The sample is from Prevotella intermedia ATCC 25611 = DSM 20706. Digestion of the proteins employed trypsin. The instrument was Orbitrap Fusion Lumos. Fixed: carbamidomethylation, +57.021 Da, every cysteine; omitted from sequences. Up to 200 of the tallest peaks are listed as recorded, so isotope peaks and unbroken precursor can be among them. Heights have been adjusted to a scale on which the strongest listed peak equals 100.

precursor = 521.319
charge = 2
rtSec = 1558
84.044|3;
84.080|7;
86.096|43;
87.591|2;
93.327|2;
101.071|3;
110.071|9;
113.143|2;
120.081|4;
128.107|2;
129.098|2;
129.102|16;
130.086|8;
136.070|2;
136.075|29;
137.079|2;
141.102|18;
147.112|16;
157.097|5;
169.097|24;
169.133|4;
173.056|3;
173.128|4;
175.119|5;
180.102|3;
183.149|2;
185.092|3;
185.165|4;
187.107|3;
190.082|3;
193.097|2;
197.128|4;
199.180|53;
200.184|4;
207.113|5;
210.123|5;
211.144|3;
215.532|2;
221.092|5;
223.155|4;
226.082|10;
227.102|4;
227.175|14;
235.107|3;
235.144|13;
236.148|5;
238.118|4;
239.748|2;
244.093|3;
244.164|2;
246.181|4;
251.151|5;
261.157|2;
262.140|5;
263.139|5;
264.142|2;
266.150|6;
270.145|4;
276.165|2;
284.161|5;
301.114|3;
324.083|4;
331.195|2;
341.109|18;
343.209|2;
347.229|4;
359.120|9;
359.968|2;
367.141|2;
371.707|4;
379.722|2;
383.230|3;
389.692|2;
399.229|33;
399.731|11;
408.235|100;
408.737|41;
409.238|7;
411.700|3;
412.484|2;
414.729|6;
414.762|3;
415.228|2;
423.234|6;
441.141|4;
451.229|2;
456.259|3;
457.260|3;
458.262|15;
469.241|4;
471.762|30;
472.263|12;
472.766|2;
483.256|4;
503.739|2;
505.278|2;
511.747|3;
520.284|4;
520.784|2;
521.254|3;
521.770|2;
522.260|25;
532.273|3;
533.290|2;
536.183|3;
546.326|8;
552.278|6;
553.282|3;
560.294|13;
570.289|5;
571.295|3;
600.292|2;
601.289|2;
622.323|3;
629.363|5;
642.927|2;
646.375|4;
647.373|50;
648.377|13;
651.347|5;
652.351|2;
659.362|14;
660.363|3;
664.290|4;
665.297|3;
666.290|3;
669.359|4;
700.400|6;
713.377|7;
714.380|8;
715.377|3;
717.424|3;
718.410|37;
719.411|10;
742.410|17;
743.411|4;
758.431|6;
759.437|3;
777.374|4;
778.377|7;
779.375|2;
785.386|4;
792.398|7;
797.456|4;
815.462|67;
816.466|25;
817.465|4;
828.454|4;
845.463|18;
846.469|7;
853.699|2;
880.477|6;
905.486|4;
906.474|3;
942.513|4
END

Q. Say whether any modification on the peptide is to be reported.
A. No modifications to list.

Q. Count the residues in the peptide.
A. It has 10 residues.

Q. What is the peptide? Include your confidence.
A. LLPATAQTVK
Certainty: near certain, 99%

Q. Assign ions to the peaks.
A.
mz,ion
84.044,imm. Q-NH3
84.080,imm. K-NH3
86.096,imm. L/I
101.071,imm. Q
129.102,y1-H2O
130.086,y1-NH3
141.102,internal PA-CO
147.112,y1
169.097,internal PA
183.149,internal LP-CO
199.180,a2
200.184,a2 13C
211.144,internal LP
227.175,b2
246.181,y2
270.145,internal PAT
347.229,y3
383.230,internal LPAT
399.229,y8-H2O 2+
399.731,y8-H2O 2+ 13C
408.235,y8 2+
408.737,y8 2+ 13C
409.238,y8 2+ 13C2
456.259,y9-NH3 2+
458.262,y4-NH3
469.241,internal PATAQ
546.326,y5
570.289,internal PATAQT
571.295,internal PATAQT 13C
629.363,y6-H2O
647.373,y6
648.377,y6 13C
700.400,y7-H2O
718.410,y7
719.411,y7 13C
797.456,y8-H2O
815.462,y8
816.466,y8 13C
817.465,y8 13C2

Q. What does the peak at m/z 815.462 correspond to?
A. The identity of the m/z 815.462 peak is y8: the last 8 residues (PATAQTVK), charge 1+.

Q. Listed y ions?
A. y1, y2, y3, y5, y6, y7 and y8.

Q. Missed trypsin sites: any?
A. Zero missed sites.